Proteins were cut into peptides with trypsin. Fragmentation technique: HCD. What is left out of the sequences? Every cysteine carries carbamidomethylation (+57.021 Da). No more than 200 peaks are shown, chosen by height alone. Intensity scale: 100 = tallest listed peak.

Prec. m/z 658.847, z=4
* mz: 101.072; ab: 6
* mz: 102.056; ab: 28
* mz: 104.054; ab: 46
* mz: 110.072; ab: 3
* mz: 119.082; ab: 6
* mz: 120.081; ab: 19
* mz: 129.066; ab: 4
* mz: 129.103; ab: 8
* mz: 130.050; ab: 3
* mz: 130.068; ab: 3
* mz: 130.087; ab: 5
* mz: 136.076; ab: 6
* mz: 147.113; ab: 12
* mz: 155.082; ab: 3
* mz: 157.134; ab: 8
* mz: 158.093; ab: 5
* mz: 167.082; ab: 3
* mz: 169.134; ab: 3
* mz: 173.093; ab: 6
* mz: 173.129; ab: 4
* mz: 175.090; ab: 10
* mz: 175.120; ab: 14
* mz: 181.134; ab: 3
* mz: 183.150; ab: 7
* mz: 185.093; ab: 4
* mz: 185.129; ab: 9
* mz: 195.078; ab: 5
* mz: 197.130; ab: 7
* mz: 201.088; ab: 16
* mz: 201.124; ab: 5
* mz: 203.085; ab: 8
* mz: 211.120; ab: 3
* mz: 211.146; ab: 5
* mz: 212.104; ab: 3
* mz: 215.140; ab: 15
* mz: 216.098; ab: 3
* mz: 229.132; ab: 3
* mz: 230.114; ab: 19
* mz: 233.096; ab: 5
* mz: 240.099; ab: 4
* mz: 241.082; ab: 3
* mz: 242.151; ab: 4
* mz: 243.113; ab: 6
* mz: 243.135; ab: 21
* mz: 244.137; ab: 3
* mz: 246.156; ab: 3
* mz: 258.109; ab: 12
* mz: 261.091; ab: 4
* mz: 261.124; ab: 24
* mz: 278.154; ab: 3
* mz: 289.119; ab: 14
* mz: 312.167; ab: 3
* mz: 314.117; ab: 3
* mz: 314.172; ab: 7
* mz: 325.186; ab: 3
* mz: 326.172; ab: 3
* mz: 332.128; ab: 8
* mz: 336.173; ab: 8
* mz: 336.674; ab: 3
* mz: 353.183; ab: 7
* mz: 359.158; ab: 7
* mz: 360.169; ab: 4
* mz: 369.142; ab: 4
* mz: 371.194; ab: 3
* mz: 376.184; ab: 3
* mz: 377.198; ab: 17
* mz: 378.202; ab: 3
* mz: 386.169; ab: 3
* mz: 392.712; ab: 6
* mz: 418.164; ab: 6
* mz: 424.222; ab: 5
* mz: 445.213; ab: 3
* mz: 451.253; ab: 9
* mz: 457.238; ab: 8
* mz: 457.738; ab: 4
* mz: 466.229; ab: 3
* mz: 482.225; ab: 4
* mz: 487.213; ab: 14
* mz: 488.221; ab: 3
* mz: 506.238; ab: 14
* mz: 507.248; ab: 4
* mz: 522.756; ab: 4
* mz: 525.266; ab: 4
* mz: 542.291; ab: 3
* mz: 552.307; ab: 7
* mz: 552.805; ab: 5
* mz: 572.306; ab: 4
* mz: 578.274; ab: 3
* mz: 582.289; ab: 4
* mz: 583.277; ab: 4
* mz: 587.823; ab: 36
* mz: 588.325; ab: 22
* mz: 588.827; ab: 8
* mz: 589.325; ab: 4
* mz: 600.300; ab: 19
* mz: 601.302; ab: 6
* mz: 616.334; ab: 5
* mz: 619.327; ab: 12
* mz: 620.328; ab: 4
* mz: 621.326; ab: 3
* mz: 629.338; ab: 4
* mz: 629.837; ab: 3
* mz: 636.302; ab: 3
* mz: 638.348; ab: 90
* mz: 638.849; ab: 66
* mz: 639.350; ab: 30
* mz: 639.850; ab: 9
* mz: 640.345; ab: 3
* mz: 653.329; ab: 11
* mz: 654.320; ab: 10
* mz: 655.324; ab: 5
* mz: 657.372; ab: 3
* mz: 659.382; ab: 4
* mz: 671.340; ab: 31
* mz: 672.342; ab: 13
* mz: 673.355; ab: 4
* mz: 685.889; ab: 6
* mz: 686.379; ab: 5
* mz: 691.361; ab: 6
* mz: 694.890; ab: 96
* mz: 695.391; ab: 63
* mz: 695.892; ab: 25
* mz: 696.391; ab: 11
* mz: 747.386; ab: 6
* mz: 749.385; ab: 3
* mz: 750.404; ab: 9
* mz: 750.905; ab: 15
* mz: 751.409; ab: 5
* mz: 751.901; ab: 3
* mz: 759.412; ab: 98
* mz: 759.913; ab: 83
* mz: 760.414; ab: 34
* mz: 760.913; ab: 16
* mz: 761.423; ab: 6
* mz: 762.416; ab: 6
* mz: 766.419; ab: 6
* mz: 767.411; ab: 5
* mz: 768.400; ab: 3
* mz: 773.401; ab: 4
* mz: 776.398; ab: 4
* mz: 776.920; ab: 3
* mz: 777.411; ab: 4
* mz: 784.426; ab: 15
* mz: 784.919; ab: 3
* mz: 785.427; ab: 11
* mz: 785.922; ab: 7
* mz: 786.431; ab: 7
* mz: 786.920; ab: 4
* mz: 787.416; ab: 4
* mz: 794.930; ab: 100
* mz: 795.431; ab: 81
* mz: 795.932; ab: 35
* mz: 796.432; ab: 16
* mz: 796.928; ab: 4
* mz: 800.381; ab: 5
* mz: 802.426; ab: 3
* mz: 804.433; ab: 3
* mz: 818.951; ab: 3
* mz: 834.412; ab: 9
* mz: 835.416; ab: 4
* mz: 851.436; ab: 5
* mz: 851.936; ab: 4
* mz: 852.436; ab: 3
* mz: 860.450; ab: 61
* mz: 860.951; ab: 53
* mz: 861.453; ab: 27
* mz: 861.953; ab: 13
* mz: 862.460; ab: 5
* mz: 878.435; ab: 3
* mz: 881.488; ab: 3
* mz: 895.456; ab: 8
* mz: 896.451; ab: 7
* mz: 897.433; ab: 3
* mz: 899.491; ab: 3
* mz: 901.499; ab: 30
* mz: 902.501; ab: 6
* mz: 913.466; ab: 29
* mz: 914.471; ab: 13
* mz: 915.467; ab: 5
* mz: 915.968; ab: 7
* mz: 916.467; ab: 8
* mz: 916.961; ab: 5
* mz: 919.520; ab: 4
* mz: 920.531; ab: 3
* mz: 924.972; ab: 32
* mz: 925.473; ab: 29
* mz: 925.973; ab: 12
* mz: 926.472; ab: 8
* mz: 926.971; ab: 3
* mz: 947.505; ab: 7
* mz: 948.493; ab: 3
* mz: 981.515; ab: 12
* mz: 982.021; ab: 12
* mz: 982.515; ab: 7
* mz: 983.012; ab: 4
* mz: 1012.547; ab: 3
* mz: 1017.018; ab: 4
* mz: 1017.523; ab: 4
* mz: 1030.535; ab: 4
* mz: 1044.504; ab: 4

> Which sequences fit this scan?
1) TQEQLALEMAELTARISQLEMAR [99%]

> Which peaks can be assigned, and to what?
175.120 y1 +R, 246.156 y2 +A, 377.198 y3 +M, 506.238 y4 +E, 619.327 y5 +L, 747.386 y6 +Q, 834.412 y7 +S, 947.505 y8 +I, 552.307 y9^2 +R, 587.823 y10^2 +A, 638.348 y11^2 +T, 694.890 y12^2 +L, 759.412 y13^2 +E, 794.930 y14^2 +A, 860.450 y15^2 +M, 924.972 y16^2 +E, 981.515 y17^2 +L, 230.114 b2 +TQ, 359.158 b3 +E, 487.213 b4 +Q, 600.300 b5 +L, 671.340 b6 +A, 784.426 b7 +L, 913.466 b8 +E, 1044.504 b9 +M, 158.093 y1-17, 229.132 y2-17, 360.169 y3-17, 629.338 y11-18^2, 685.889 y12-18^2, 686.379 y12-17^2, 750.404 y13-18^2, 750.905 y13-17^2, 915.968 y16-18^2, 212.104 b2-18, 582.289 b5-18, 583.277 b5-17, 653.329 b6-18, 766.419 b7-18, 895.456 b8-18, 572.306 a5, 155.082 internal TA-18, 157.134 internal LA-28, 173.093 internal TA, 173.129 internal IS-28, 175.090 internal MA-28, 185.129 internal LA, 197.130 internal LT-18, 201.088 internal AE, 201.124 internal IS, 203.085 internal MA, 215.140 internal LT, 216.098 internal SQ, 233.096 internal EM-28, 240.099 internal QE-18, 242.151 internal QL, 243.135 internal LE, 258.109 internal QE, 261.091 internal EM, 314.117 internal EMA-18, 314.172 internal ALE, 332.128 internal EMA, 353.183 internal EQL-18, 371.194 internal EQL, 386.169 internal QEQ, 445.213 internal ALEM, 101.072 imm. Q, 102.056 imm. E, 104.054 imm. M, 244.137 internal LE isotope, 378.202 y3 isotope, 488.221 b4 isotope, 552.805 y9^2 isotope, 588.325 y10^2 isotope, 588.827 y10^2 2nd isotope, 589.325 y10^2 3rd isotope, 601.302 b5 isotope, 620.328 y5 isotope, 621.326 y5 2nd isotope, 629.837 y11-18^2 isotope, 638.849 y11^2 isotope, 639.350 y11^2 2nd isotope, 639.850 y11^2 3rd isotope, 672.342 b6 isotope, 695.391 y12^2 isotope, 695.892 y12^2 2nd isotope, 696.391 y12^2 3rd isotope, 751.409 y13-17^2 isotope, 759.913 y13^2 isotope, 760.414 y13^2 2nd isotope, 760.913 y13^2 3rd isotope, 785.427 b7 isotope, 786.431 b7 2nd isotope, 795.431 y14^2 isotope, 795.932 y14^2 2nd isotope, 796.432 y14^2 3rd isotope, 835.416 y7 isotope, 860.951 y15^2 isotope, 861.453 y15^2 2nd isotope, 861.953 y15^2 3rd isotope, 914.471 b8 isotope, 915.467 b8 2nd isotope, 916.467 y16-18^2 isotope, 916.961 y16-18^2 2nd isotope, 925.473 y16^2 isotope, 925.973 y16^2 2nd isotope, 926.472 y16^2 3rd isotope, 982.021 y17^2 isotope, 982.515 y17^2 2nd isotope, 983.012 y17^2 3rd isotope

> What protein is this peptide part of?
Moesin (MSN, P26038), residues 413 to 435.

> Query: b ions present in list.
b2, b3, b4, b5, b6, b7, b8 and b9.